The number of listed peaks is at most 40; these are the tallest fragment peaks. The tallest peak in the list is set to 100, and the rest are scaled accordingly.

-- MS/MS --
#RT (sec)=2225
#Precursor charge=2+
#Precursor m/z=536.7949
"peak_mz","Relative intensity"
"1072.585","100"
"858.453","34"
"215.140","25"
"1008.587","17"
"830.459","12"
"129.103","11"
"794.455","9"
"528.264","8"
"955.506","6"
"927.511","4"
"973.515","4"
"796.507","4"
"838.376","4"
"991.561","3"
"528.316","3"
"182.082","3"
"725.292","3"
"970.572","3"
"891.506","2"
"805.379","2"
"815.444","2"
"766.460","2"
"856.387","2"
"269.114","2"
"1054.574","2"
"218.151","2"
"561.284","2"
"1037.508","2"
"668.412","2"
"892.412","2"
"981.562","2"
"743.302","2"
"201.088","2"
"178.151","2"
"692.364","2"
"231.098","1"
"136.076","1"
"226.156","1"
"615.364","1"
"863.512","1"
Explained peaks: 215.140 y2 | 561.284 b4 | 668.412 y6 | 794.455 b7-CH4SO | 796.507 y7 | 830.459 a7 | 858.453 b7 | 891.506 b8-CH4SO | 927.511 a8 | 955.506 b8 | 1072.585 prec
Top hit: M(+15.99)EKRPSLPV
Estimated probability: 0.99
Other candidates: none in contention
Formula: C46H81N13O14S
Calculated mass: 1071.5747 Da
Bonds covered: 5 of 8
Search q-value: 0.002
Protein match: Uncharacterized protein KIAA0040 (KIAA0040, Q15053)
Taxon: Homo sapiens

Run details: The sample originates from Homo sapiens. Immunopeptidomics of HLA class I peptides from HCT116 colon cancer cells treated with the PRMT5 inhibitor T1-44 or DMSO vehicle. The aim is to find retained-intron-derived peptides presented on MHC class I after PRMT5 inhibition. Conditions of this sample: strain: HCT116; material: colon cancer cells. The peptides were analyzed without enzymatic digestion. Instrument: Orbitrap Fusion Lumos.